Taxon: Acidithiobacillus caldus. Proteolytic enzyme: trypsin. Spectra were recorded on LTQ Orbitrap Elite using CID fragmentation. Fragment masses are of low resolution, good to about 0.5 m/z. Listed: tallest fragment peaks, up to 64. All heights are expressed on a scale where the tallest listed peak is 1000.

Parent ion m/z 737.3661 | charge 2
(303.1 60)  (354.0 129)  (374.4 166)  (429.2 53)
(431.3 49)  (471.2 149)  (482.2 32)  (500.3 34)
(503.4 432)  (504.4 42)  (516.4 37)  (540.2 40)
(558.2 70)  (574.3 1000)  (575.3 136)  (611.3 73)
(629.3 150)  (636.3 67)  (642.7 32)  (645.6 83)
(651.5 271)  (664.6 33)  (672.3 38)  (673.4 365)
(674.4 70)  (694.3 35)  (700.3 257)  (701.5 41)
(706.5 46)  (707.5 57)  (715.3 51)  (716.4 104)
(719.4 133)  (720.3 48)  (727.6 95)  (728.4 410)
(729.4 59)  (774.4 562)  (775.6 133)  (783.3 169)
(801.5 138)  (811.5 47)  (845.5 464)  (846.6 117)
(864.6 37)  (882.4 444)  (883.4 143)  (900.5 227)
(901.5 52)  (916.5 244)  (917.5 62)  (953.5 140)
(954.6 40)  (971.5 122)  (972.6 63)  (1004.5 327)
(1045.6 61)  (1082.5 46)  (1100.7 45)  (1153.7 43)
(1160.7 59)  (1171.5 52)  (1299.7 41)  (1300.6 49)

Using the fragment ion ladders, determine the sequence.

The neutral mass is 1472.718 Da for the 2+ precursor at m/z 737.3661.

The y ladder begins at 19.018 (water plus a proton) and is read from the C-terminus:
y2 303.1: +284.1 = a gap that may be F + H, or H + M(+15.99), or K/Q + R (this step gives no order)
y3 374.4: +71.3 = A
y4 503.4: +129.0 = E
y5 574.3: +70.9 = A
y6 673.4: +99.1 = V
y7 774.4: +101.0 = T
y8 845.5: +71.1 = A
y9 916.5: +71.0 = A
y10 1045.6: +129.1 = E
Step from the final y ion to the whole peptide (MH+): 428.1 = a gap of unknown composition

b series read N-terminus first; origin at a proton (1.007):
b ion 429.2: +428.2 = a gap of unknown composition
b ion 558.2: +129.0 = E
b ion 629.3: +71.1 = A
b ion 700.3: +71.0 = A
b ion 801.5: +101.2 = T
b ion 900.5: +99.0 = V
b ion 971.5: +71.0 = A
b ion 1171.5: +200.0 = a gap that may be A + E, or C + P, or L/I + S, or T + V (this step gives no order)
b ion 1299.7: +128.2 = K/Q
The gap from the last b ion to the whole peptide (MH+, less water) is 156.0, which corresponds to R

The steps fix <428.2>EAATVAEA(K/Q)R, where a mass stands for residues that they leave open.

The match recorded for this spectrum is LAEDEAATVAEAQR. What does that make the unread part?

- LAED: calculated 428.191, observed 428.2
The whole peptide comes to 1472.711 Da, against 1472.718 measured.

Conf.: almost certain
Identified fragments: 303.1 = y2, 374.4 = y3, 429.2 = b4, 503.4 = y4, 504.4 = y4 iso1, 540.2 = b5-H2O, 558.2 = b5, 574.3 = y5, 575.3 = y5 iso1, 611.3 = b6-H2O, 629.3 = b6, 645.6 = y12++, 673.4 = y6, 674.4 = y6 iso1, 700.3 = b7, 701.5 = b7 iso1, 728.4 = p-H2O++, 774.4 = y7, 775.6 = y7 iso1, 783.3 = b8-H2O, 801.5 = b8, 845.5 = y8, 846.6 = y8 iso1, 882.4 = b9-H2O, 883.4 = b9-H2O iso1, 900.5 = b9, 901.5 = b9 iso1, 916.5 = y9, 917.5 = y9 iso1, 953.5 = b10-H2O, 954.6 = b10-H2O iso1, 971.5 = b10, 972.6 = b10 iso1, 1045.6 = y10, 1082.5 = b11-H2O, 1153.7 = b12-H2O, 1171.5 = b12, 1299.7 = b13